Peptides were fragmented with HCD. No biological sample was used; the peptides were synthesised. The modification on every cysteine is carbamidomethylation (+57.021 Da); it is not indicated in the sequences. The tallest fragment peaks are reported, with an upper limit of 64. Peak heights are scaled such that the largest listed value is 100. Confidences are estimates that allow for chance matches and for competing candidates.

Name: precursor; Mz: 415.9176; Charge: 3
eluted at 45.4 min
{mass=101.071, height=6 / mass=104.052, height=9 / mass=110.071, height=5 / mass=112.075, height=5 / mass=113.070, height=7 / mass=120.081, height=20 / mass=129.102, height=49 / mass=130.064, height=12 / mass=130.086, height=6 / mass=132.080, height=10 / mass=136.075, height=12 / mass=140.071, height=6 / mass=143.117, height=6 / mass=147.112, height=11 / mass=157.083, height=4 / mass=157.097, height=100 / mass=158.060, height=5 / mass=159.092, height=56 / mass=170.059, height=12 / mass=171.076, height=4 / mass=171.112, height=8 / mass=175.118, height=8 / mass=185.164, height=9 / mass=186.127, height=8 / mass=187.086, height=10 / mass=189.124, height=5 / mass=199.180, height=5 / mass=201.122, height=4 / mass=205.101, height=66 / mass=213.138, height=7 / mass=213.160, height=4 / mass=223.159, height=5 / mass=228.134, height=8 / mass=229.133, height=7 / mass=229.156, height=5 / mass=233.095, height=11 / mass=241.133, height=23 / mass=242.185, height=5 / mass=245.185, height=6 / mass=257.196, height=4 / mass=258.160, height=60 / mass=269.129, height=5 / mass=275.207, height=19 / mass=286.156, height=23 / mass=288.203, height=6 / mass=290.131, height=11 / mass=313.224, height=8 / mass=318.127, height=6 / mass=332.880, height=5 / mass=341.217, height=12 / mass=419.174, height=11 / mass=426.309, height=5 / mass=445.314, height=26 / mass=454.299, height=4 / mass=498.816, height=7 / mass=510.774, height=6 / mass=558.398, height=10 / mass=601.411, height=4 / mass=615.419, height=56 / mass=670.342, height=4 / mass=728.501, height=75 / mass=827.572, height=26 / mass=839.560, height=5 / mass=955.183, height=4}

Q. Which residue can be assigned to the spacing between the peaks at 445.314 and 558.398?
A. The spacing comes out at 113.084. That corresponds to leucine or isoleucine (L/I), residue mass 113.084.

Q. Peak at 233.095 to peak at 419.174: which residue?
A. The gap is 186.079, which matches tryptophan (W), residue mass 186.079.

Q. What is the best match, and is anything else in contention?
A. TMWVIGLGLKK
Probability: 99%

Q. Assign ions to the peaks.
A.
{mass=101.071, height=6 unknown / mass=104.052, height=9 immonium M / mass=110.071, height=5 unknown / mass=112.075, height=5 unknown / mass=113.070, height=7 unknown / mass=120.081, height=20 unknown / mass=129.102, height=49 y1-H2O / mass=130.064, height=12 unknown / mass=130.086, height=6 y1-NH3 / mass=132.080, height=10 unknown / mass=136.075, height=12 unknown / mass=140.071, height=6 unknown / mass=143.117, height=6 int. IG-CO / mass=147.112, height=11 y1 / mass=157.083, height=4 unknown / mass=157.097, height=100 unknown / mass=158.060, height=5 unknown / mass=159.092, height=56 immonium W / mass=170.059, height=12 unknown / mass=171.076, height=4 unknown / mass=171.112, height=8 int. IG / mass=175.118, height=8 unknown / mass=185.164, height=9 int. VI-CO / mass=186.127, height=8 unknown / mass=187.086, height=10 unknown / mass=189.124, height=5 unknown / mass=199.180, height=5 unknown / mass=201.122, height=4 unknown / mass=205.101, height=66 a2 / mass=213.138, height=7 unknown / mass=213.160, height=4 int. VI / mass=223.159, height=5 y4++ / mass=228.134, height=8 int. GLG / mass=229.133, height=7 unknown / mass=229.156, height=5 unknown / mass=233.095, height=11 b2 / mass=241.133, height=23 unknown / mass=242.185, height=5 int. LK / mass=245.185, height=6 unknown / mass=257.196, height=4 y2-H2O / mass=258.160, height=60 int. WV-CO / mass=269.129, height=5 unknown / mass=275.207, height=19 y2 / mass=286.156, height=23 int. WV / mass=288.203, height=6 unknown / mass=290.131, height=11 int. MW-CO / mass=313.224, height=8 unknown / mass=318.127, height=6 int. MW / mass=332.880, height=5 unknown / mass=341.217, height=12 int. IGLG / mass=419.174, height=11 b3 / mass=426.309, height=5 unknown / mass=445.314, height=26 y4 / mass=454.299, height=4 unknown / mass=498.816, height=7 y9-NH3++ / mass=510.774, height=6 unknown / mass=558.398, height=10 y5 / mass=601.411, height=4 unknown / mass=615.419, height=56 y6 / mass=670.342, height=4 b6-H2O / mass=728.501, height=75 y7 / mass=827.572, height=26 y8 / mass=839.560, height=5 unknown / mass=955.183, height=4 unknown}

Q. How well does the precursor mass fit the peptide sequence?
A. The calculated m/z is 415.9178, so the error is -0.4 ppm.